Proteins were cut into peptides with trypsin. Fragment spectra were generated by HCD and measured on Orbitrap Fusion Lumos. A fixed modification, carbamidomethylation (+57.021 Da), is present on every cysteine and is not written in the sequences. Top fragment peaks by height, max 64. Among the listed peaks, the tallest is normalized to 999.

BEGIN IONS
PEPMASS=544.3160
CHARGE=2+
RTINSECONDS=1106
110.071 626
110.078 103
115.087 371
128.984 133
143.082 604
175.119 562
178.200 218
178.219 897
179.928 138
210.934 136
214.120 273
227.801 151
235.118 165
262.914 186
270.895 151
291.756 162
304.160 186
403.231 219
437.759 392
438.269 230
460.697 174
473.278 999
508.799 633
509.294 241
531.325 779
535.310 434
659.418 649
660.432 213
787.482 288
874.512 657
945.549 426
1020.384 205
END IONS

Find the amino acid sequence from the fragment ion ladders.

Neutral precursor mass: 1086.617 Da, from m/z 544.3160 at charge 2+.

Take water plus a proton (19.018) as the start and read the y series from the C-terminus:
y1 175.119: +156.101 = R
y2 304.160: +129.041 = E
y3 403.231: +99.071 = V
y4 531.325: +128.094 = K
y5 659.418: +128.093 = K
y6 787.482: +128.064 = Q
y7 874.512: +87.030 = S
y8 945.549: +71.037 = A
Mass difference, last y ion to MH+: 142.08 = maybe A + A

b ladder, starting at 1.007 for a proton, read from the N-terminus:
b2 143.082: +142.075 = maybe A + A
b3 214.120: +71.038 = A

So far the sequence reads [142.075]ASQKKVER, with masses in place of the unread parts.

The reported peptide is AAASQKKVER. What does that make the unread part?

- AA: calculated 142.074, observed 142.075
Whole peptide: calculated 1086.615 Da, measured 1086.617.

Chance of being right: 99%
Annotated peaks:
a2	115.087
b2	143.082
y1	175.119
b3	214.120
y2	304.160
y3	403.231
y7 2+	437.759
y8 2+	473.278
y9 2+	508.799
y4	531.325
precursor-H2O 2+	535.310
y5	659.418
y6	787.482
y7	874.512
y8	945.549